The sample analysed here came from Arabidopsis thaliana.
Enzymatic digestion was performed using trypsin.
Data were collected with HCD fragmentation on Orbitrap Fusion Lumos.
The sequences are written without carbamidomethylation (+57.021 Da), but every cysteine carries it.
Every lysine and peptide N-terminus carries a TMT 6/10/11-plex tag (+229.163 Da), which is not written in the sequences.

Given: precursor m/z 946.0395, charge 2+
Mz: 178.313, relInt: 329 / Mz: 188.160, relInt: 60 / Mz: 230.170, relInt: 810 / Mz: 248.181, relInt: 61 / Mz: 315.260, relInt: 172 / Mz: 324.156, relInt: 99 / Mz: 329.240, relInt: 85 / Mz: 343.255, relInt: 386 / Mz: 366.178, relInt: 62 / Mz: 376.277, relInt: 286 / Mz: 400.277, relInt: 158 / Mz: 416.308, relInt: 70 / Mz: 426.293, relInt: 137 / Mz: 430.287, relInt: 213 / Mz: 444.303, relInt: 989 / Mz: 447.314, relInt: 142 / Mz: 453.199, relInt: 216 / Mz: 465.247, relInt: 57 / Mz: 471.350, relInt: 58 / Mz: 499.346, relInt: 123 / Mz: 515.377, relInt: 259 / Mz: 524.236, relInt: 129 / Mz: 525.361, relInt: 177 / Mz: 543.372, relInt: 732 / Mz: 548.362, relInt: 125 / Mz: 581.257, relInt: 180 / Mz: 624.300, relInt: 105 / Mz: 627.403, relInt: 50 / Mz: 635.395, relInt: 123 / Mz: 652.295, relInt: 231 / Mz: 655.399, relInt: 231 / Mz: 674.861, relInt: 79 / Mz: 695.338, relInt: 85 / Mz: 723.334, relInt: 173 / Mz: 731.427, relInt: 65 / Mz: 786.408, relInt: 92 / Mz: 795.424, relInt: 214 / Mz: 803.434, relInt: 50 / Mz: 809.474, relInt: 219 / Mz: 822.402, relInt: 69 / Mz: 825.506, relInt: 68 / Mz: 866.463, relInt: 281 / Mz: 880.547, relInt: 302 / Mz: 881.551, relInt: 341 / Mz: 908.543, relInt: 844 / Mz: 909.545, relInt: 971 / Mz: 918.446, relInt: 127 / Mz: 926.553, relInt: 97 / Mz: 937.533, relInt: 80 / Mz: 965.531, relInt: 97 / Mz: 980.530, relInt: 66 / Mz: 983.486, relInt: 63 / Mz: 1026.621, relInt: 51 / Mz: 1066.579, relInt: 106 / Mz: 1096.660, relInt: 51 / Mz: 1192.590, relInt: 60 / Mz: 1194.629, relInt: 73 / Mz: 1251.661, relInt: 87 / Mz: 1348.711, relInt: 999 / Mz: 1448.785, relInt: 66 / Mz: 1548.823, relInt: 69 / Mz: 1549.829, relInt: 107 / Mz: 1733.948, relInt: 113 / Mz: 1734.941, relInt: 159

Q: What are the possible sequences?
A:
- LTVPGGATVACSTAK (firm)

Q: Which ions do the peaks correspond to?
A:
ion	m/z
y1+	376.277
y2+	447.314
y3+	548.362
y4+	635.395
y5+	795.424
y6+	866.463
y7+	965.531
y8+	1066.579
y10+	1194.629
y11+	1251.661
y12+	1348.711
y12++	674.861
y14+	1548.823
b1+	343.255
b2+	444.303
b3+	543.372
b7+	825.506
b8+	926.553
b10+	1096.660
y2-NH3+	430.287
b2-H2O+	426.293
b3-H2O+	525.361
b8-H2O+	908.543
a1+	315.260
a2+	416.308
a3+	515.377
prec-NH3++	937.533
intact tag	230.170
b8-H2O+ isotope	909.545
y14+ isotope	1549.829

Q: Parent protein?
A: Asparagine synthetase [glutamine-hydrolyzing] 1 (ASN1, P49078), residues 513 to 527 (other genes whose proteins hold it: 3).